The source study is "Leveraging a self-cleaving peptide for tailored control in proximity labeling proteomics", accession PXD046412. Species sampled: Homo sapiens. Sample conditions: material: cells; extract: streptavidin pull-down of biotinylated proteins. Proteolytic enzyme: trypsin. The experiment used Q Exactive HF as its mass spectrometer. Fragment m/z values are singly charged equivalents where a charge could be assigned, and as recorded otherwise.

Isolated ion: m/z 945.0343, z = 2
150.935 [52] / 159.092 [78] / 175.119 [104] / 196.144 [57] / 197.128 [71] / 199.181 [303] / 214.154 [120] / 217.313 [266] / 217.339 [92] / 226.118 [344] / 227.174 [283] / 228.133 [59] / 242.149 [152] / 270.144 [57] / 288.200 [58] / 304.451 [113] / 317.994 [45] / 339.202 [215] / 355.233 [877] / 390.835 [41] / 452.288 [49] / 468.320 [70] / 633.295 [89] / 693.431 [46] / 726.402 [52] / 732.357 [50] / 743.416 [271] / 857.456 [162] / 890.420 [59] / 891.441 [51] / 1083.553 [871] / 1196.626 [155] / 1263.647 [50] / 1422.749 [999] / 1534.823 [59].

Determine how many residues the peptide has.
The peptide is 16 residues long.

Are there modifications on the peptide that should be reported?
No, nothing to report.

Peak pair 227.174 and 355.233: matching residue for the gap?
The residue mass of glutamine (Q) is 128.059, which matches the gap of 128.059.

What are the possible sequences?
LIQIPQLPENPPNFLR
Estimated probability: 0.99
Close rivals: none

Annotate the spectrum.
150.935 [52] [unassigned] / 159.092 [78] [unassigned] / 175.119 [104] [y1] / 196.144 [57] [unassigned] / 197.128 [71] [unassigned] / 199.181 [303] [a2] / 214.154 [120] [int IQ-CO] / 217.313 [266] [unassigned] / 217.339 [92] [unassigned] / 226.118 [344] [int PQ] / 227.174 [283] [b2] / 228.133 [59] [unassigned] / 242.149 [152] [int IQ] / 270.144 [57] [unassigned] / 288.200 [58] [y2] / 304.451 [113] [unassigned] / 317.994 [45] [unassigned] / 339.202 [215] [int QIP] / 355.233 [877] [b3] / 390.835 [41] [unassigned] / 452.288 [49] [int IQIP] / 468.320 [70] [b4] / 633.295 [89] [unassigned] / 693.431 [46] [b6] / 726.402 [52] [y6-NH3] / 732.357 [50] [unassigned] / 743.416 [271] [y6] / 857.456 [162] [y7] / 890.420 [59] [unassigned] / 891.441 [51] [unassigned] / 1083.553 [871] [y9] / 1196.626 [155] [y10] / 1263.647 [50] [unassigned] / 1422.749 [999] [unassigned] / 1534.823 [59] [y13].

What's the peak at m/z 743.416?
The m/z 743.416 peak is y6, meaning the last 6 residues (PPNFLR), charge 1+.